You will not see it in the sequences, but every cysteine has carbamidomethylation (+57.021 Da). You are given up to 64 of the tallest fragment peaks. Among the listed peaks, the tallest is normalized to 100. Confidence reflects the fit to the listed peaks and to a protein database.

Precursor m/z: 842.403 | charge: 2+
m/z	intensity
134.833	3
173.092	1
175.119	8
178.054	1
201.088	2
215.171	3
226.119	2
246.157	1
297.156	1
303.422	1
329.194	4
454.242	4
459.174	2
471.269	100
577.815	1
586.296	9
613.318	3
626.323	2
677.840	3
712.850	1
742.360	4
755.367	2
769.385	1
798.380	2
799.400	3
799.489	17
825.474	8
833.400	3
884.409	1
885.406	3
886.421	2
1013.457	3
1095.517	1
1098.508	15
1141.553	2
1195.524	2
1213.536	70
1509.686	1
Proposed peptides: {"AEEELARSPDDPQAR": "99%"}
Calculated monoisotopic mass: 1682.7860 Da | Intensity explained: 83% | From protein: Cytokinin riboside 5'-monophosphate phosphoribohydrolase (NITINOP_0860, A0A0S4KU13) | Protein positions: 81-95 | Measured neutral mass: 1682.791 Da | Order taken from the database: A1-E2, L5-R7, P9-D10, P12-Q13
Interpreted peaks:
m/z 471.27: y4
m/z 1213.54: b11
m/z 1098.51: b10
m/z 586.30: y5
m/z 175.12: y1
m/z 742.36: y13++
m/z 454.24: y4-NH3
m/z 885.41: y8
m/z 833.40: precursor-H2O++
m/z 799.40: b7
m/z 677.84: y12++
m/z 613.32: y11++
m/z 201.09: b2
m/z 798.38: y7
m/z 226.12: internal PQ
m/z 886.42: b8
m/z 459.17: b4
m/z 1195.52: b11-H2O
m/z 1095.52: y10-NH3
m/z 246.16: y2
m/z 297.16: internal PQA
m/z 1509.69: b14
m/z 173.09: a2

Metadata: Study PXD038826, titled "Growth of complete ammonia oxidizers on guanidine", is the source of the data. This one is from Candidatus Nitrospira inopinata. Cleaved with trypsin. Measured on Q Exactive HF (HCD).